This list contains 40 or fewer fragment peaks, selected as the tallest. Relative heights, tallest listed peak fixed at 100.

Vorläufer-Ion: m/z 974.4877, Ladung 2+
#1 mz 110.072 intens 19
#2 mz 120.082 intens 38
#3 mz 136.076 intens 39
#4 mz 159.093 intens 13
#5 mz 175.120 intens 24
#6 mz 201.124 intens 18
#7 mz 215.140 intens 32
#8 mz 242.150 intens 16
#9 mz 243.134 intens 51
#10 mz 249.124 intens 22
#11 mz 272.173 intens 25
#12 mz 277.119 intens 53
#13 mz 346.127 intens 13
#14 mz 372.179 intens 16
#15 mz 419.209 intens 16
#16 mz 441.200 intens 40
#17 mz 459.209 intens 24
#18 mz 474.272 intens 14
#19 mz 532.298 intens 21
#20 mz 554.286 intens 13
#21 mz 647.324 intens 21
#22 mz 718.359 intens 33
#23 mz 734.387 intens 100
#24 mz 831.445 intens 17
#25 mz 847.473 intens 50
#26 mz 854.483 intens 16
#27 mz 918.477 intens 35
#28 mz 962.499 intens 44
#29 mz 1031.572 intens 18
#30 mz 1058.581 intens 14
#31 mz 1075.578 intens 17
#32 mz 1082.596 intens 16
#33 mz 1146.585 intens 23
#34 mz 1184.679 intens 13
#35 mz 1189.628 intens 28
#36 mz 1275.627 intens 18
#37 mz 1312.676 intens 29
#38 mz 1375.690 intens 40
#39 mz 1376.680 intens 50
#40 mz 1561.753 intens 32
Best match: IEESITEDLSLADLM[Oxidation]PR 0.99
Modified residues: oxidation on M15 | Precursor mass error: +5.2 ppm | Explained intensity: 51% | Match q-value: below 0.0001 | From protein: Exosome RNA helicase MTR4 (MTREX, P42285) | Organism: Homo sapiens | Observed mass: 1946.961 Da
Assigned peaks:
m/z 175.120: y1
m/z 201.124: int(SI)
m/z 215.140: a2
m/z 243.134: b2
m/z 272.173: y2
m/z 346.127: int(EES)
m/z 372.179: b3
m/z 419.209: y3
m/z 441.200: b4-H2O
m/z 459.209: b4
m/z 532.298: y4
m/z 554.286: b5-H2O
m/z 647.324: y5
m/z 718.359: y6
m/z 831.445: y7
m/z 854.483: y8-CH4SO
m/z 918.477: y8
m/z 1031.572: y9
m/z 1082.596: y10-CH4SO
m/z 1146.585: y10
m/z 1275.627: y11
m/z 1312.676: y12-CH4SO
m/z 1376.680: y12

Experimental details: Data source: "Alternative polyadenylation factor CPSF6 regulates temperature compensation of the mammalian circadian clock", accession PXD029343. In terms of species, the sample is from Homo sapiens. Sample details: strain: U-2 OS; material: cells. The peptides come from proteins digested with trypsin. The mass spectrometer used was Q Exactive HF, with HCD as the fragmentation method.